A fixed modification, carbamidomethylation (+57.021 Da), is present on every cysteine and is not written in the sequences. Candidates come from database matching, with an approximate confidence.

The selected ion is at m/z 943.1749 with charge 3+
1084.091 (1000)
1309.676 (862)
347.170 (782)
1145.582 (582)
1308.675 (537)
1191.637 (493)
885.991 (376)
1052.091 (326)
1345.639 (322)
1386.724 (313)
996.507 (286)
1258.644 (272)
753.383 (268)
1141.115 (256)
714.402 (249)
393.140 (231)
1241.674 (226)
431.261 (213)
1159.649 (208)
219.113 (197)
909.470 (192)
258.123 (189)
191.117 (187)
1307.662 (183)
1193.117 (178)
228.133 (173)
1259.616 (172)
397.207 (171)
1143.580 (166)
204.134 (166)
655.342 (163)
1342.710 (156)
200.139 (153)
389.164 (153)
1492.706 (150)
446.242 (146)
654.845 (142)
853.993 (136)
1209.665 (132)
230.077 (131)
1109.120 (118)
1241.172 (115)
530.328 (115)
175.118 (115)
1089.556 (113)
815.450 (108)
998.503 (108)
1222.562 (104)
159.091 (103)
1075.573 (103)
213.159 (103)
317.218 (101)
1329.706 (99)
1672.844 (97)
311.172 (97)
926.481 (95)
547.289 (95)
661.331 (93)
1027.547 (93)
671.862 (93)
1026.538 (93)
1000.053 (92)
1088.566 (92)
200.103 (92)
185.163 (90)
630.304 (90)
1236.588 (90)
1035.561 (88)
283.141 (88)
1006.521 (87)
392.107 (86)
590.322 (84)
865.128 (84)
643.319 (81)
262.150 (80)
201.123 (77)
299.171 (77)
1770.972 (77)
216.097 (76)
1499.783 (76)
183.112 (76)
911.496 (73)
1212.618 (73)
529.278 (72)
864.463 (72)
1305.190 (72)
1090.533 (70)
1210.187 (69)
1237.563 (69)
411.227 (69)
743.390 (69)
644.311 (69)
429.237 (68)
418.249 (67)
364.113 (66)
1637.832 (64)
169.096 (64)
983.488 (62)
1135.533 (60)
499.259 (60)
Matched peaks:
204.134 → y2+
317.218 → y3+
431.261 → y4+
530.328 → y5+
1006.521 → y9+
1770.972 → y16+
885.991 → y16++
1000.053 → y18++
1035.561 → y19++
1084.091 → y20++
1141.115 → y21++
1191.637 → y22++
1241.172 → y23++
1305.190 → y24++
219.113 → b2+
347.170 → b3+
446.242 → b4+
547.289 → b5+
661.331 → b6+
911.496 → b17++
1088.566 → y10-NH3+
1386.724 → y13-H2O+
853.993 → y16-CH4SO++
1052.091 → y20-CH4SO++
1075.573 → y20-NH3++
1109.120 → y21-CH4SO++
529.278 → b5-H2O+
643.319 → b6-H2O+
191.117 → a2+
283.141 → internal NPA
299.171 → internal AQV
397.207 → internal PAID
429.237 → internal SLEV
1241.674 → y23++ 13C
Ranking:
* FAQVTNPAIDPLREGLVM(+15.99)SLEVNLGK [99%]
Modified residues: oxidation on M18; Calculated monoisotopic mass: 2826.4950 Da; Backbone bonds with an ion: 13 of 25; Measured neutral mass: 2826.503 Da; Order not shown by the fragments: F1-A2, I9-D10, P11-V17, M18-E21, G25-K26

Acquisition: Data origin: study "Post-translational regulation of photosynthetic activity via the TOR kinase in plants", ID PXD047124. The sample material stems from Nicotiana benthamiana. Sample conditions: material: leaf; treatment: biotin labelling; time: 30 min; extract: streptavidin enrichment of biotinylated proteins. Peptides were produced with trypsin as the protease. MS/MS on Q Exactive, fragmentation by HCD.